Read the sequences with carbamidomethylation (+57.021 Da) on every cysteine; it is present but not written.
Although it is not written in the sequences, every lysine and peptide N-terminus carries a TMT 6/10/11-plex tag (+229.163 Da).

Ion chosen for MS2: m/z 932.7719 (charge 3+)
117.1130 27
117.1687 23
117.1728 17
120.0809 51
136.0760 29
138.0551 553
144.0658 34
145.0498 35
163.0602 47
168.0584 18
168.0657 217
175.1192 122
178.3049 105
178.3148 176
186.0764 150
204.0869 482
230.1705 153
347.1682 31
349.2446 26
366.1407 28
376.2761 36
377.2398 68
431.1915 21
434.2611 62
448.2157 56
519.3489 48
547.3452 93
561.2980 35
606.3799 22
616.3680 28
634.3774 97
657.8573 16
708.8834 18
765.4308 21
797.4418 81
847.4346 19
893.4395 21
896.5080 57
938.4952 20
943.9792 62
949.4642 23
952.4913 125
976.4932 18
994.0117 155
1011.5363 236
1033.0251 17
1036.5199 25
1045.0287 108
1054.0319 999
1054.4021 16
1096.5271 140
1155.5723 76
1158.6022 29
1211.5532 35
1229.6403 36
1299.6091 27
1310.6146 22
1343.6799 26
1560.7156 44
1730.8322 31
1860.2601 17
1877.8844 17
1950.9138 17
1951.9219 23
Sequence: FGLSYVDFAN[Glycan:HexNAc2Hex3]ITGDR
Confidence in the match: fairly confident, 90%
Lower-ranked matches: none found
Precursor error: +3.1 ppm | Observed mass: 2795.294 Da
Peak assignments: imm(F) at 120.0809, imm(Y) at 136.0760, HexNAc fragment at 138.0551, HexNAc fragment at 144.0658, HexNAc-2H2O at 168.0657, y1 at 175.1192, HexNAc-H2O at 186.0764, HexNAc at 204.0869, cleaved tag at 230.1705, y3 at 347.1682, a1 at 349.2446, HexHexNAc at 366.1407, b1 at 377.2398, y4-NH3 at 431.1915, b2 at 434.2611, y4 at 448.2157, a3 at 519.3489, b3 at 547.3452, y5 at 561.2980, a4 at 606.3799, b4-H2O at 616.3680, b4 at 634.3774, b5 at 797.4418, b6 at 896.5080, Y0^2 at 952.4913, b7 at 1011.5363, Y1^2 at 1054.0319, Y2^2 at 1155.5723, b8 at 1158.6022, b9 at 1229.6403, b10 at 1343.6799

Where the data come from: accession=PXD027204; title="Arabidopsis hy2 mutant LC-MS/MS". Sample organism: Arabidopsis thaliana. Conditions of this sample: strain: Col-4; material: seedlings; genotype: wild type; medium: half-strength Murashige and Skoog, 1% sucrose, agar; fraction: 5. Enzymatic digestion was performed using trypsin. Fragmentation: HCD; instrument: Orbitrap Fusion Lumos.